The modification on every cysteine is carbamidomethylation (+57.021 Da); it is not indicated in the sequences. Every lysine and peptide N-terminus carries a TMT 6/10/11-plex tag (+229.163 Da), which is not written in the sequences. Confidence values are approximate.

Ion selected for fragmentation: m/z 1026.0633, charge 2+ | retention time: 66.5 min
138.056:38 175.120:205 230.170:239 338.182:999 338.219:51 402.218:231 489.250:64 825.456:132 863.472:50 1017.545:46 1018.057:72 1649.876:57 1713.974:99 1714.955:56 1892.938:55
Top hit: GDSPASSKPISIDYR (very likely)
Modifications: only the fixed ones
Molecular formula: C84[13C]8H149N21[15N]2O29
Calculated monoisotopic mass: 2050.1101 Da
Share of listed intensity explained: 89%
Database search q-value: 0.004
Source protein: Fibronectin (FN1, A0ABI7ZUC0)
Protein positions: 1616-1630
Species: Felis catus
Observed mass: 2050.112 Da
Assigned peaks:
y1: 175.12
tag ion: 230.17
y2: 338.18
b2: 402.22
b3: 489.25
y13++: 825.46
y7: 863.47
parent-NH3++: 1017.55
y13: 1649.88
b13: 1713.97

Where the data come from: The sample derives from Felis catus. Digestion of the proteins employed trypsin. MS/MS acquired on Q Exactive.